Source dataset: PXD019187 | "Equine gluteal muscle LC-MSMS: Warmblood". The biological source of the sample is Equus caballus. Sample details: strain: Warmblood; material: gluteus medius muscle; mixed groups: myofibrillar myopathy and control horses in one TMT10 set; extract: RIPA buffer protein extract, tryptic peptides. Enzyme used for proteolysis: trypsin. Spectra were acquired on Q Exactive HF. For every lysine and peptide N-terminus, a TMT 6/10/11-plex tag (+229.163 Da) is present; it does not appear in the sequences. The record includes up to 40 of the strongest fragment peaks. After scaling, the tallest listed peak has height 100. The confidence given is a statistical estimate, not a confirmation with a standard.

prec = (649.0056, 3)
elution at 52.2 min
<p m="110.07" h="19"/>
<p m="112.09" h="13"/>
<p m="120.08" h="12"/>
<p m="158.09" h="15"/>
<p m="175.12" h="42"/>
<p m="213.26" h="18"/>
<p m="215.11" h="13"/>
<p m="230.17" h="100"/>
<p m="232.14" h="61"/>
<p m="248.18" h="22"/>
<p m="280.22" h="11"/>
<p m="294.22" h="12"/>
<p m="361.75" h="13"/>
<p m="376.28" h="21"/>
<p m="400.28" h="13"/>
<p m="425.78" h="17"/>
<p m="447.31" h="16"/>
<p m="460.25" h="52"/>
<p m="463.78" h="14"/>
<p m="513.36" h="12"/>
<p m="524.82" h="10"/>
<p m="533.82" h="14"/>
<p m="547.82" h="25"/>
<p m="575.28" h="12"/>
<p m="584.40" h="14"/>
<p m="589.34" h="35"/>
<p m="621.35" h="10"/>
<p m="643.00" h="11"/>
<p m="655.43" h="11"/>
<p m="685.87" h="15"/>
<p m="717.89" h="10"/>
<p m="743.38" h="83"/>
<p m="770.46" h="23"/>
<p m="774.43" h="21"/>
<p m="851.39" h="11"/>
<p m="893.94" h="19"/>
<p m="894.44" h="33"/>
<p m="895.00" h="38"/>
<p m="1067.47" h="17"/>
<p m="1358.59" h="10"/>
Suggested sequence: KYQSEFEDVEGR - 99%
Mods: only the fixed ones
Molecular formula: C80[13C]8H135N19[15N]2O28
Calculated mass: 1943.9995 Da
Precursor mass error: -2.3 ppm
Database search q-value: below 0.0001
Source protein: Dystrophin (DMD, A0A9L0RJK9)
Protein's organism: Equus caballus
Observed mass: 1943.995 Da
Fragment annotation:
m/z 112.09: imm R-NH3
m/z 120.08: imm F
m/z 158.09: y1-NH3
m/z 175.12: y1
m/z 215.11: y2-NH3
m/z 230.17: whole tag
m/z 232.14: y2
m/z 294.22: b1^2+
m/z 460.25: y4
m/z 547.82: b5^2+
m/z 575.28: y5
m/z 621.35: b6^2+
m/z 643.00: p-H2O^3+
m/z 685.87: b7^2+
m/z 743.38: b8^2+
m/z 851.39: y7
m/z 1067.47: y9
m/z 1358.59: y11
Another precursor seems to contribute: GILAADESTGSIAKR, 3+, precursor 649.71. Ions: b2 400.28, b3 513.36, b4 584.40, b5 655.43, b6 770.46